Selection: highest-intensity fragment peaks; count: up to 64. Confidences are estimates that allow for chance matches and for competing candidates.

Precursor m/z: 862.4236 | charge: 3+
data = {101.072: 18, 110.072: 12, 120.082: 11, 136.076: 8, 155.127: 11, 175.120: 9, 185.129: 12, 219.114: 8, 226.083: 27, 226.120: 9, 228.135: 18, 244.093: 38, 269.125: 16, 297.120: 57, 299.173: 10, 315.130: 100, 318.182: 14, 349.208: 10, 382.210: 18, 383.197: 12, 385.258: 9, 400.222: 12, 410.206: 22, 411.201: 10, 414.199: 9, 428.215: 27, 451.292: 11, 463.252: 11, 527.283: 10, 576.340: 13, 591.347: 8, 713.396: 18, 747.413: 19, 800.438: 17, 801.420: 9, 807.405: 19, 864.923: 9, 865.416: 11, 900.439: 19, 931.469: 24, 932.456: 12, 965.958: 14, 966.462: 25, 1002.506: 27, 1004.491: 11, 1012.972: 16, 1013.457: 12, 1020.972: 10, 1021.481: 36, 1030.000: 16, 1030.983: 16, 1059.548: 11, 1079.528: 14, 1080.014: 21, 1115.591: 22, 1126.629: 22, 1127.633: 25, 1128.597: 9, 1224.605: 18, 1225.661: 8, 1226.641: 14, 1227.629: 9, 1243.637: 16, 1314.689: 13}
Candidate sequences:
- ENALVQMADGNQAQLAMSHLNGHK[Label:13C(6)15N(2)], 99%
Formula: C100[13C]6H173N33[15N]2O36S2; Calculated monoisotopic mass: 2584.2366 Da; Precursor error: +4.8 ppm; Matched intensity: 60%; Bond coverage: 17 of 23; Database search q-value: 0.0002; Protein: Polypyrimidine tract-binding protein 1 (PTBP1, P26599); Position in protein: 401-424; Protein's organism: Homo sapiens; Stretches of unproven order: E1-N2, G10-Q12, A13-Q14, M17-S18, G22-H23
Explained peaks: 101.072 -> Q immonium | 110.072 -> H immonium | 155.127 -> y1 | 185.129 -> int(AL) | 226.083 -> b2-H2O | 228.135 -> int(VQ) | 244.093 -> b2 | 297.120 -> b3-H2O | 299.173 -> int(NAL) | 315.130 -> b3 | 349.208 -> y3 | 400.222 -> a4 | 410.206 -> b4-H2O | 428.215 -> b4 | 463.252 -> y4 | 527.283 -> b5 | 576.340 -> y5 | 713.396 -> y6 | 807.405 -> y15 2+ | 864.923 -> y16 2+ | 900.439 -> y17 2+ | 931.469 -> y8 | 965.958 -> y18 2+ | 966.462 -> y18 2+ M+1 | 1002.506 -> y9 | 1021.481 -> y19-NH3 2+ | 1030.000 -> y19 2+ | 1079.528 -> y20 2+ | 1115.591 -> y10 | 1314.689 -> y12

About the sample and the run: The sample under study is from Homo sapiens. Conditions of this sample: strain: SNU-16; material: cells; health: stomach cancer; fraction: fraction 6. The peptides come from proteins digested with trypsin. Instrument: Q Exactive, HCD.